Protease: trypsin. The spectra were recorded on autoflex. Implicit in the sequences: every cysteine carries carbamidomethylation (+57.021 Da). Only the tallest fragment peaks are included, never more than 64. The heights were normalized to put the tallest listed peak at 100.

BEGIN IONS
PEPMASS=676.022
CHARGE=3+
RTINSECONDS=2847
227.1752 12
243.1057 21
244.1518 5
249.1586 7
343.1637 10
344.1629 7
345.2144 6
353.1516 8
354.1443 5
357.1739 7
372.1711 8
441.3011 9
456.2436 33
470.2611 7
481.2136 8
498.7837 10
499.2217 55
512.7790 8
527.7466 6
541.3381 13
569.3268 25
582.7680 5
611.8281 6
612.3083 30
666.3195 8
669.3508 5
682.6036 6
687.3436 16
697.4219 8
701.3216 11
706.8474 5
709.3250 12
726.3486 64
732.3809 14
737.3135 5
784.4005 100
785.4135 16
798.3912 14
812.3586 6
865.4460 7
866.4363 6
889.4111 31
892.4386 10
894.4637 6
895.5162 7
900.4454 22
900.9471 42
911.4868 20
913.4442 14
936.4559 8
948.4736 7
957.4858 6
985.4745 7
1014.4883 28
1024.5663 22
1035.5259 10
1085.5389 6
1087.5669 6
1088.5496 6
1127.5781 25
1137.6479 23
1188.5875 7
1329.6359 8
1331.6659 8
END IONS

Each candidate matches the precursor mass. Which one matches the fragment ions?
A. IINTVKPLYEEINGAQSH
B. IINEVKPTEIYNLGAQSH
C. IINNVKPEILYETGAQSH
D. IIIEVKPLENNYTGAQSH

It's B: IINEVKPTEIYNLGAQSH. Totals of matched b and y ions: 6 for A, 15 for B, 4 for C and 4 for D.

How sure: very strong
Ion assignments:
| m/z | ion |
|---|---|
| 243.1057 | y2 +SH |
| 499.2217 | y5 +GAQ |
| 612.3083 | y6 +L |
| 726.3486 | y7 +N |
| 889.4111 | y8 +Y |
| 1329.6359 | y12 |
| 900.4454 | y16++ |
| 227.1752 | b2 +II |
| 470.2611 | b4 +NE |
| 569.3268 | b5 +V |
| 697.4219 | b6 +K |
| 895.5162 | b8 +PT |
| 1024.5663 | b9 +E |
| 512.7790 | b9++ |
| 1137.6479 | b10 +I |
| 353.1516 | y3-H2O |
| 354.1443 | y3-NH3 |
| 481.2136 | y5-H2O |
| 709.3250 | y7-NH3 |
| 985.4745 | y9-NH3 |
| 948.4736 | y17-NH3++ |
| 357.1739 | internal INE |
| 456.2436 | internal INEV |
| 900.9471 | y16++ iso1 |